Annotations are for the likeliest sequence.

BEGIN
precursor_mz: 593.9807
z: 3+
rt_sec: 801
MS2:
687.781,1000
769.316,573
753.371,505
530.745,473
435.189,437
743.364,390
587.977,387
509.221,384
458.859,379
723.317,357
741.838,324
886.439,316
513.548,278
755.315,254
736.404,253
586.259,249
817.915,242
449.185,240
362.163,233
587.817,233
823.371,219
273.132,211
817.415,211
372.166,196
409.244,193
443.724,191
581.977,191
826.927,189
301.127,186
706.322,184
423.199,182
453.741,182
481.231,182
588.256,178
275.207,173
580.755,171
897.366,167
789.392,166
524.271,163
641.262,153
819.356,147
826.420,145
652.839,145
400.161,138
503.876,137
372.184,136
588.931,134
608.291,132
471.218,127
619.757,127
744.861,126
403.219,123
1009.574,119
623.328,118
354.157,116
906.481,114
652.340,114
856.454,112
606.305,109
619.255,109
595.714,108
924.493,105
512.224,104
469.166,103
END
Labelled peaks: 275.207 = y2; 606.305 = y5; 743.364 = y6; 372.184 = y6(2+); 856.454 = y7; 623.328 = b5; 736.404 = b6; 924.493 = b8; 587.817 = b10(2+); 652.340 = b11(2+); 753.371 = b13(2+); 817.415 = b14(2+); 403.219 = b7-18(2+); 906.481 = b8-18; 453.741 = b8-18(2+); 744.861 = b13-17(2+); 587.977 = precursor-18(3+); 469.166 = internal HESD; 652.839 = b11(2+)+i; 817.915 = b14(2+)+i
Possible peptides: {"RHELSLSTIHESDKK": 0.99}
PTMs: none
Chemical formula: C75H126N24O26
Calculated monoisotopic mass: 1778.9275 Da
Error: -4.1 ppm
Cleavages seen: 8 of 14
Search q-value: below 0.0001
Precursor neutral mass: 1778.920 Da
Residues the ladder does not order: R1-S5, S7-T8, S12-D13

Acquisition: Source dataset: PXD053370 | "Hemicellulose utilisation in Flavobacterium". The material is from Flavobacterium sp. F52. Experimental condition: strain: DSM2064 (UW101); material: whole cells; medium: minimal A medium with xyloglucan. Digest: trypsin. Data acquired on Orbitrap Fusion.